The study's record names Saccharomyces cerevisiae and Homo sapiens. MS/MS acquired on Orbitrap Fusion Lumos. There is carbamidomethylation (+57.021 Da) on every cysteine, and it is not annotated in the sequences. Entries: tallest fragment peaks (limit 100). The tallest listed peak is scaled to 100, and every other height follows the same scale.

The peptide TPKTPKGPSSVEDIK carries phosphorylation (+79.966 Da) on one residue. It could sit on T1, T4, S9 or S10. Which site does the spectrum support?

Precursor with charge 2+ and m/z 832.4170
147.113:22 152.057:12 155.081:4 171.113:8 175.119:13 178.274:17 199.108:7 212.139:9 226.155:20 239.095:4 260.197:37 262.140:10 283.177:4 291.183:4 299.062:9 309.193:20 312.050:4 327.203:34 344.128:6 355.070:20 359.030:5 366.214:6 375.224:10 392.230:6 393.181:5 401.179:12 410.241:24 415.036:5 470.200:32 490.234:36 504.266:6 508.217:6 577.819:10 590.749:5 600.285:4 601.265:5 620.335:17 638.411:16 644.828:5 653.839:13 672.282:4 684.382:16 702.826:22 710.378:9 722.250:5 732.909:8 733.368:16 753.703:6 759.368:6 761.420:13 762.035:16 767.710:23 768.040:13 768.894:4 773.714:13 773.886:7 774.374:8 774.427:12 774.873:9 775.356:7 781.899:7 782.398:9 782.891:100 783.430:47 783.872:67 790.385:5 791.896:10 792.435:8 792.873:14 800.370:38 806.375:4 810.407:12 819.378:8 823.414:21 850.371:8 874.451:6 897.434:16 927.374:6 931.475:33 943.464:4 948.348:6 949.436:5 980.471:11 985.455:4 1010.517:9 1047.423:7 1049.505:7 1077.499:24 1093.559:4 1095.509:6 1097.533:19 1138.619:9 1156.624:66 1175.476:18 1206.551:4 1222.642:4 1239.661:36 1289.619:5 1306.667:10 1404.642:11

Site = T4; peptide = TPKT(ph)PKGPSSVEDIK. There is a fit between b2 at 199.108, b3 at 327.203 and y14^2+ at 781.899 and T4, and none between b2 at 199.108, b3 at 327.203 and y14^2+ at 781.899 and T1. The ion evidence from y8 at 874.451, y9 at 931.475 and y11 at 1156.624 matches a modified T4 and not a modification on S9. What is seen for y8 at 874.451, y9 at 931.475 and y11 at 1156.624 fits T4 and does not fit S10.

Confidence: 0.99
Fragment assignments: 147.113 y1, 260.197 y2, 375.224 y3, 504.266 y4, 874.451 y8, 931.475 y9, 1156.624 y11, 781.899 y14^2+, 199.108 b2, 327.203 b3, 508.217 b4, 733.368 b6, 790.385 b7, 1289.619 b12, 1404.642 b13, 702.826 b13^2+, 759.368 b14^2+, 1138.619 y11-18, 1239.661 y12-98, 620.335 y12-98^2+, 684.382 y13-98^2+, 732.909 y14-98^2+, 309.193 b3-18, 410.241 b4-98, 1306.667 b13-98, 653.839 b13-98^2+, 710.378 b14-98^2+, 171.113 a2, 783.430 prec-98^2+, 823.414 prec-18^2+, 283.177 internal PKG, 782.398 y14^2+ isotope